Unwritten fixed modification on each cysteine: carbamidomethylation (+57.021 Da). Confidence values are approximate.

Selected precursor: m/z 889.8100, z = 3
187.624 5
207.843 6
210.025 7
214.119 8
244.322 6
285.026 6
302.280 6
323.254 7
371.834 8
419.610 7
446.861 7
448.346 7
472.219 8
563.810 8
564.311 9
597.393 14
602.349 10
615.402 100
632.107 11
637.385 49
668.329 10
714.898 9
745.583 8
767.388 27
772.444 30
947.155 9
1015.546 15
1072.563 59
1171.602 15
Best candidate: VNEPDLVLFVGEALVGNEAVDQLVK
ID confidence: 90%
Calculated mass: 2666.4167 Da | Mass error: -3.2 ppm | Matched intensity: 34% | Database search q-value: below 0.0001 | Source protein: SRP54-type proteins GTP-binding domain-containing protein (CELE_F38A1.8, G4RYA5) | Residues: 528-552 | Taxon: Caenorhabditis elegans | Neutral mass: 2666.408 Da | Order taken from the database: V1-N2, E3-L6, L8-V15, N17-E18, A19-V20, D21-K25
Peak assignments: 602.349 y5+ | 772.444 y7+ | 1015.546 y9+ | 1072.563 y10+ | 214.119 b2+ | 668.329 b6+ | 767.388 b7+

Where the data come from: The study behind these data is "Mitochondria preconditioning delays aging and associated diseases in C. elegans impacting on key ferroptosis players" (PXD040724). Taxon: Caenorhabditis elegans. Conditions of this sample: material: whole worms; extract: tryptic digest of worm lysate. Proteolytic enzyme: trypsin. Instrument used: Q Exactive.